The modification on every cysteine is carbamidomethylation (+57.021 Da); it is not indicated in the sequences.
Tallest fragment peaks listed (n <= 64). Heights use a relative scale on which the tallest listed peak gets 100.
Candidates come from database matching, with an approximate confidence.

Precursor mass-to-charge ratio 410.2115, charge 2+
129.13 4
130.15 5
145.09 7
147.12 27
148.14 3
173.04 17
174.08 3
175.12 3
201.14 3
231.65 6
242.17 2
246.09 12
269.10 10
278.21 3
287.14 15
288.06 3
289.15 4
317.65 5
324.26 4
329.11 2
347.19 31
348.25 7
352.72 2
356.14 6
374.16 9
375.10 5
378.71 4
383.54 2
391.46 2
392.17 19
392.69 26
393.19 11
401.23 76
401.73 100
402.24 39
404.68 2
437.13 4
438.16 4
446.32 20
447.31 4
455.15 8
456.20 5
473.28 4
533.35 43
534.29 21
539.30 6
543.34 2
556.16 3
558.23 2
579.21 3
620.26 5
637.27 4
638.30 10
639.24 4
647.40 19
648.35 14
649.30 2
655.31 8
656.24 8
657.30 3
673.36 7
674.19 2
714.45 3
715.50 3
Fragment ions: {"401.23": "precursor-18(2+)", "533.35": "y5", "347.19": "y3", "147.12": "y1", "534.29": "y5+i", "446.32": "y4", "647.40": "y6", "173.04": "b2", "287.14": "b3", "246.09": "y2", "269.10": "b3-18", "374.16": "b4", "455.15": "b5-18", "656.24": "b7-17", "655.31": "b7-18", "145.09": "a2", "673.36": "b7", "356.14": "b4-18", "130.15": "y1-17", "447.31": "y4+i", "129.13": "y1-18", "473.28": "b5", "657.30": "b7-17+i", "556.16": "b6-18", "674.19": "b7+i"}
Ranking:
- DGNSVTVK - 0.99
Precursor mass error: -6.0 ppm | Matched intensity: 53% | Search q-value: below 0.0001 | Protein: Gfo/Idh/MocA-like oxidoreductase N-terminal domain-containing protein (AB1Y20_012097, A0AB34IR29) | Position in protein: 312-319 | Precursor neutral mass: 818.408 Da | Residues whose order the peaks leave open: D1-G2

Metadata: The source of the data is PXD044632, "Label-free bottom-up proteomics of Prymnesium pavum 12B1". Species sampled: Prymnesium parvum. Sample conditions: strain: 12B1; material: lyophilized cell pellet; extract: tryptic peptides (urea/SDS lysate). Cleaved with trypsin. Setup: Orbitrap Fusion, CID. Fragment masses are of low resolution, good to about 0.5 m/z.